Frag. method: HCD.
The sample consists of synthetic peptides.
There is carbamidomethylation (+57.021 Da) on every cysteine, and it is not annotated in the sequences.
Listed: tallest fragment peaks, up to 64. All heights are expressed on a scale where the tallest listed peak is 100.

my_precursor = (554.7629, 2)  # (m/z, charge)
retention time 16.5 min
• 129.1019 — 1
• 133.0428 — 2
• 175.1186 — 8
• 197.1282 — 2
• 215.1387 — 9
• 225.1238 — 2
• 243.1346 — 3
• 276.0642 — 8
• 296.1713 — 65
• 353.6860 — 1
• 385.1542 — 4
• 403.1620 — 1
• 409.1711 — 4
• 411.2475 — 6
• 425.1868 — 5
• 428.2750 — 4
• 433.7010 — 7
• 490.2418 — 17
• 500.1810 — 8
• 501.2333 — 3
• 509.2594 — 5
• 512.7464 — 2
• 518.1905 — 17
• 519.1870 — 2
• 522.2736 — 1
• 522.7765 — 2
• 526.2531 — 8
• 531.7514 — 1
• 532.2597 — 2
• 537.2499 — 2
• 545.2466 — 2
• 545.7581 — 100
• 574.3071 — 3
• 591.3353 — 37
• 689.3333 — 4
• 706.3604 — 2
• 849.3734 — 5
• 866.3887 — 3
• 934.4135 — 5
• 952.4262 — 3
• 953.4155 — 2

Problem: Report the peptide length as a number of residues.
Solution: The peptide is 8 residues long.

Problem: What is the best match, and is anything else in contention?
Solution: EICDYPRR
Confidence in the match: 0.99

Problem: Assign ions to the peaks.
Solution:
y1: 175.1186
y3: 428.2750
y4: 591.3353
y4++: 296.1713
y5: 706.3604
y5++: 353.6860
y6: 866.3887
y6++: 433.7010
y7++: 490.2418
b2: 243.1346
b3: 403.1620
b4: 518.1905
b7: 934.4135
y3-NH3: 411.2475
y4-NH3: 574.3071
y5-NH3: 689.3333
y6-NH3: 849.3734
y6-NH3++: 425.1868
b2-H2O: 225.1238
b3-H2O: 385.1542
b4-H2O: 500.1810
a2: 215.1387
parent-H2O++: 545.7581
int CD: 276.0642
Imm-C(cam): 133.0428

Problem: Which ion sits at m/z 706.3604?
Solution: Identity of m/z 706.3604: y5 - the last 5 residues (DYPRR), charge 1+.

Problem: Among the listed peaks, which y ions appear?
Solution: y1, y3, y4, y5, y6 and y7.

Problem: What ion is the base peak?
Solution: The ion parent-H2O++ gives the peak at m/z 545.7581; it corresponds to the whole peptide after loss of water.

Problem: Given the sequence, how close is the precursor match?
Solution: Compared with the calculated m/z (554.7638), the error amounts to -1.7 ppm.